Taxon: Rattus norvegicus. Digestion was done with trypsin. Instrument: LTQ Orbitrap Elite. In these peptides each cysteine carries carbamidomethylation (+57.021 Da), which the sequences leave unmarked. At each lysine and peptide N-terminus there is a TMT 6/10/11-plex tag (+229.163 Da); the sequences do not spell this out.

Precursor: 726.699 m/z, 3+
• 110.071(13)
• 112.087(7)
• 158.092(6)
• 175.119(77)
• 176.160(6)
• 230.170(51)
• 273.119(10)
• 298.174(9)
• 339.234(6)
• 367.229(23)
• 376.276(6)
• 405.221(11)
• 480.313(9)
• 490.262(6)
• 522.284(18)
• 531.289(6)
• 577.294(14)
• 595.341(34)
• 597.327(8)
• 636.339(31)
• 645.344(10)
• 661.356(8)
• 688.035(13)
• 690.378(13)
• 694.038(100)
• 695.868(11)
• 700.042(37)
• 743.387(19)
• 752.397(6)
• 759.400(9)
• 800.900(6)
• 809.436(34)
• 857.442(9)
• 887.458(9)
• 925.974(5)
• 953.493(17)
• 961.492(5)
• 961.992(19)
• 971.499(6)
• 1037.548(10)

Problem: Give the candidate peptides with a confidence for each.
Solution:
1) HLDVDLDRQS(ph)LSSIDR | confident, 99%

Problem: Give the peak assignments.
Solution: 175.119 -> y1, 490.262 -> y4, 577.294 -> y5, 690.378 -> y6, 367.229 -> b1, 480.313 -> b2, 595.341 -> b3, 298.174 -> b3++, 809.436 -> b5, 405.221 -> b5++, 1037.548 -> b7, 597.327 -> b8++, 661.356 -> b9++, 158.092 -> y1-NH3, 273.119 -> y2-NH3, 759.400 -> y7-H3PO4, 887.458 -> y8-H3PO4, 522.284 -> y9-H3PO4++, 636.339 -> y11-H3PO4++, 743.387 -> y13-H3PO4++, 800.900 -> y14-H3PO4++, 857.442 -> y15-H3PO4++, 695.868 -> b10-H3PO4++, 953.493 -> b15-H3PO4++, 339.234 -> a1, 694.038 -> p-H3PO4+++, 110.071 -> imm H, 112.087 -> imm R-NH3, 230.170 -> cleaved tag

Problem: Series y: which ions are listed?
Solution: y1, y4, y5 and y6.

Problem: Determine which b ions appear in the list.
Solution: b1, b2, b3, b5, b7, b8 and b9.

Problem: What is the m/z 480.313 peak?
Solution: Peak at m/z 480.313, assigned b2: the first 2 residues (HL), charge 1+.